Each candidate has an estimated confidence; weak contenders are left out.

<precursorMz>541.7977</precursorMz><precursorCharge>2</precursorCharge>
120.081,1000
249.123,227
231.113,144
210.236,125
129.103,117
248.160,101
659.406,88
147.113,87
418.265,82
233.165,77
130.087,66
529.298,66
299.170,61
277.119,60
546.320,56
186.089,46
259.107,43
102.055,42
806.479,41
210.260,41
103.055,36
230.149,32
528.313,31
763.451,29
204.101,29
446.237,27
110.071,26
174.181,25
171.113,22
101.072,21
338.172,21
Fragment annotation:
m/z 101.072: immonium Q
m/z 102.055: a1
m/z 120.081: immonium F
m/z 129.103: y1-H2O
m/z 130.087: y1-NH3
m/z 147.113: y1
m/z 171.113: internal GI
m/z 230.149: y2-H2O
m/z 248.160: y2
m/z 249.123: a2
m/z 259.107: b2-H2O
m/z 277.119: b2
m/z 299.170: internal IQG
m/z 418.265: y4
m/z 446.237: internal FIQG
m/z 528.313: y5-H2O
m/z 529.298: y5-NH3
m/z 546.320: y5
m/z 659.406: y6
m/z 806.479: y7
Candidate peptides:
1) EFFIQGITK (0.99)
Mods: none | Theoretical neutral mass: 1081.5808 Da | Backbone bonds with an ion: 6 of 8 | Precursor neutral mass: 1081.581 Da | Stretches of unproven order: E1-F2, G6-I7

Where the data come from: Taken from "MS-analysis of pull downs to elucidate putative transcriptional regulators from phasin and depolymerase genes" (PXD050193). Sample from Cupriavidus necator H16. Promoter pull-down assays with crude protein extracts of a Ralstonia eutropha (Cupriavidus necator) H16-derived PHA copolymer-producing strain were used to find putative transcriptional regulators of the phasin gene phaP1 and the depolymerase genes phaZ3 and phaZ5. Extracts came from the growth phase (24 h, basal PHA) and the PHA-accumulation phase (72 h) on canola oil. Experimental condition: strain: Re2058/pCB113 (derived from H16); material: promoter pull-down eluate from crude protein extract; medium: mineral salts medium with canola oil and urea; treatment: promoter DNA pull-down. The peptides come from proteins digested with trypsin. Instrument for these spectra: Q Exactive HF. The peak lists were processed by MaxQuant, which moves fragments of known charge to their 1+ m/z.